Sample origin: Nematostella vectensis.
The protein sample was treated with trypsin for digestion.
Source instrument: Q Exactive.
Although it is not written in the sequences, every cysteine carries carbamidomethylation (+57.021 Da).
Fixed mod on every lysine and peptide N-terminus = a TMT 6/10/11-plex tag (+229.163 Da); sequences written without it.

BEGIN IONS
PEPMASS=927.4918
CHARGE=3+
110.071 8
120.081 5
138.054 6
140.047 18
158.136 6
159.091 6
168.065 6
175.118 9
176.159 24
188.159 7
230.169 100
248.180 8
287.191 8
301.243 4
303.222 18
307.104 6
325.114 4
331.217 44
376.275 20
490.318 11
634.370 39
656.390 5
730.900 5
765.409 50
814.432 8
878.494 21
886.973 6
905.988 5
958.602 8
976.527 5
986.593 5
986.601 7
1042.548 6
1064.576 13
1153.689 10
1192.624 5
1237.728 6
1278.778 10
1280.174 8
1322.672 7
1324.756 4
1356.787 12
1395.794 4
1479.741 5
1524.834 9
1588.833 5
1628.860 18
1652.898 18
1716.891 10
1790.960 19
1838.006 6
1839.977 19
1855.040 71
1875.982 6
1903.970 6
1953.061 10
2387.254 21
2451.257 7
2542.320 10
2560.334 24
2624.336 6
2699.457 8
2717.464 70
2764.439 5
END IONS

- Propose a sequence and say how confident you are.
  TPSNKPAM[Oxidation]SAEQWIMGSNK
P(correct): 0.99

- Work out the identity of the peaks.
  y1 +K = 376.275; y2 +N = 490.318; y4 +GS = 634.370; y5 +M = 765.409; y6 +I = 878.494; y7 +W = 1064.576; y8 +Q = 1192.624; y11 +SAE = 1479.741; b1 +T = 331.217; b5 = 986.601; b11 = 1588.833; b12 +Q = 1716.891; b8-CH4SO = 1237.728; b9-CH4SO = 1324.756; b10-CH4SO = 1395.794; b11-CH4SO = 1524.834; b12-CH4SO = 1652.898; a1 = 303.222; a5 = 958.602; int(PSNK) = 656.390; immonium W = 159.091; intact tag = 230.169

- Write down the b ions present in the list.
  b1, b5, b11 and b12.